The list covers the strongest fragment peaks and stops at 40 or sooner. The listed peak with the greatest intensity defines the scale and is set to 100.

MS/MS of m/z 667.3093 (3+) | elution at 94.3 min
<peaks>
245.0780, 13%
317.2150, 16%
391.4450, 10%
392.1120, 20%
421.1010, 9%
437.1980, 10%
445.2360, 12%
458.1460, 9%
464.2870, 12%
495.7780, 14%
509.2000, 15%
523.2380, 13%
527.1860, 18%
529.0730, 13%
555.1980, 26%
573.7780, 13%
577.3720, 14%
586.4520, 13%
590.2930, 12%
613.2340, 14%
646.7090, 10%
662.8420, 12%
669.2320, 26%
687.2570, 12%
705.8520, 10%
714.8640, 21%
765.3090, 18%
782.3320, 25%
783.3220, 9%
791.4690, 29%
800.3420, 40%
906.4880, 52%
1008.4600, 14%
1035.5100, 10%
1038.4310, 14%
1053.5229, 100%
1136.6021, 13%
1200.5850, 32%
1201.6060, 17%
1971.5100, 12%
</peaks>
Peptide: EDNDVNLFM(ox)DDVIFGLK (confidence 99%)
Modified residues: oxidation on M9
Elemental formula: C88H134N20O31S
Theoretical neutral mass: 1998.9245 Da
Share of listed intensity explained: 56%
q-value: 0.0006
Order taken from the database: E1-D2, N3-N6, D11-V12, G15-K17
Marked peaks:
* 245.0780 = b2
* 317.2150 = y3
* 445.2360 = y8-NH3²⁺
* 464.2870 = y4
* 555.1980 = b5-H2O
* 577.3720 = y5
* 687.2570 = b6
* 705.8520 = y12-NH3²⁺
* 782.3320 = b7-H2O
* 783.3220 = b7-NH3
* 791.4690 = y7
* 800.3420 = b7
* 906.4880 = y8
* 1035.5100 = y9-H2O
* 1053.5229 = y9
* 1136.6021 = y10-CH4SO
* 1200.5850 = y10

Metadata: Proteins were proteolysed with trypsin. Acquired on timsTOF Pro.